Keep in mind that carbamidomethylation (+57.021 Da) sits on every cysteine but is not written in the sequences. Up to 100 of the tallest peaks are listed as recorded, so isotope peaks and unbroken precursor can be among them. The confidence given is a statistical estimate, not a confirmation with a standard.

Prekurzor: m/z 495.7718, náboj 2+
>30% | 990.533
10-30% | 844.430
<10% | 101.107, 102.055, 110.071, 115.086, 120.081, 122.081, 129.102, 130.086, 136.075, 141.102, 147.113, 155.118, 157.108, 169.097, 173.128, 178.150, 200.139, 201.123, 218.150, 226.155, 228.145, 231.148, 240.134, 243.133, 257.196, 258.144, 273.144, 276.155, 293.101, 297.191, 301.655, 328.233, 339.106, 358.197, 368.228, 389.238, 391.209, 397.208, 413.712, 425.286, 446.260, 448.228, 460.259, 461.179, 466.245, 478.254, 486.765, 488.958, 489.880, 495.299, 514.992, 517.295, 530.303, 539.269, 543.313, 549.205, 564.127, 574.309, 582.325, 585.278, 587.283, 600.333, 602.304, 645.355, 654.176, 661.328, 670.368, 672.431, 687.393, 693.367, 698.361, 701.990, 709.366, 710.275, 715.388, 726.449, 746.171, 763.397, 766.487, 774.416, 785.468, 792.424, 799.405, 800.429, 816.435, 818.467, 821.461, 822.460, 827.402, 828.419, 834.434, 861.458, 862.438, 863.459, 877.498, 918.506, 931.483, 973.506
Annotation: 147.113 -> y1 | 276.155 -> y2 | 389.238 -> y3 | 446.260 -> y4 | 543.313 -> y5 | 600.333 -> y6 | 763.397 -> y7 | 834.434 -> y8 | 228.145 -> b2 | 391.209 -> b3 | 448.228 -> b4 | 273.144 -> b5 2+ | 602.304 -> b6 | 301.655 -> b6 2+ | 715.388 -> b7 | 358.197 -> b7 2+ | 844.430 -> b8 | 129.102 -> y1-H2O | 130.086 -> y1-NH3 | 258.144 -> y2-H2O | 582.325 -> y6-H2O | 585.278 -> b6-NH3 | 698.361 -> b7-NH3 | 827.402 -> b8-NH3 | 413.712 -> b8-H2O 2+ | 574.309 -> a6 | 687.393 -> a7 | 816.435 -> a8 | 486.765 -> precursor-H2O 2+ | 990.533 -> precursor | 397.208 -> int PGLE | 101.107 -> imm(K) | 102.055 -> imm(E) | 136.075 -> imm(Y)
Top hit: RAYGPGLEK 99%
Molecular formula: C44H71N13O13
Precursor mass error: -0.4 ppm
Cleavages seen: 8 of 8
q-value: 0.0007
From protein: Filamin-B (FLNB, O75369)
Residues: 649-657
Neutral mass: 989.529 Da
Order not shown by the fragments: none

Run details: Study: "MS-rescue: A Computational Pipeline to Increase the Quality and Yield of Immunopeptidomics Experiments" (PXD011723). Organism(s): Homo sapiens. These peptides were analyzed without prior protease digestion. Source instrument: Orbitrap Fusion Lumos.